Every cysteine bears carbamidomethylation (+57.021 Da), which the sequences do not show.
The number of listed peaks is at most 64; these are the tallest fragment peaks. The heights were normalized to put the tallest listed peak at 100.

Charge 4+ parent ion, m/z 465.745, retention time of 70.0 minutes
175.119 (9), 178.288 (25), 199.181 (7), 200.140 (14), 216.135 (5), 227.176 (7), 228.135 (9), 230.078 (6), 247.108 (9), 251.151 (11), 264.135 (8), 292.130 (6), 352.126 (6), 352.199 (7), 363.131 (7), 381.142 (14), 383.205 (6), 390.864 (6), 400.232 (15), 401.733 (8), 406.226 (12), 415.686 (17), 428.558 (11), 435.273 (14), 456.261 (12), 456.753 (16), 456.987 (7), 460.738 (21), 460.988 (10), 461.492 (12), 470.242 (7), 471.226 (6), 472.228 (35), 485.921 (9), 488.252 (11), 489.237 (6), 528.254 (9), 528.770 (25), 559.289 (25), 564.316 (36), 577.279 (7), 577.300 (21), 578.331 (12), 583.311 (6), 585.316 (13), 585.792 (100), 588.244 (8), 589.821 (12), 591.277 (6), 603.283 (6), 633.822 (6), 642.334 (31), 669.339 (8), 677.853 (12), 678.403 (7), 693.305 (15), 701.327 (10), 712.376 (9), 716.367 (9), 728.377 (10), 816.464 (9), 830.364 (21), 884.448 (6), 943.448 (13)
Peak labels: internal II-CO (199.181), internal LN-CO (200.140), internal II (227.176), internal LN (228.135), internal IH (251.151), a(2) (264.135), b(2) (292.130), y(9)+++ (390.864), y(6)++ (415.686), y(10)+++ (428.558), precursor-NH3++++ (461.492), y(7)++ (472.228), y(12)+++ (485.921), b(4)-H2O (488.252), b(4)-NH3 (489.237), y(8)++ (528.770), b(5)-H2O (559.289), y(9)-NH3++ (577.279), b(5) (577.300), y(9)++ (585.792), y(10)-NH3++ (633.822), y(10)++ (642.334), y(11)-NH3++ (669.339), y(11)++ (677.853), y(5) (693.305), y(12)++ (728.377), y(6) (830.364), y(7) (943.448)
Peptide candidates:
#1 QYITALNIIHYMHDK (confidence 99%)
Elemental formula: C85H130N22O23S | Intensity explained: 55% | Cleavages seen: 9 of 14 | Protein match: Formate acetyltransferase 1 (pflB, P09373) | Organism: Escherichia coli | Neutral mass: 1858.951 Da | Order taken from the database: Q1-Y2, Y11-K15

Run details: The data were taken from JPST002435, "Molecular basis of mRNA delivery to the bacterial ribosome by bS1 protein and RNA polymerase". Sample source (organism): Escherichia coli. Conditions of this sample: fraction: peptide SEC fraction 10. The digestion used trypsin. The instrument was Orbitrap Fusion Lumos, and the fragmentation method was HCD.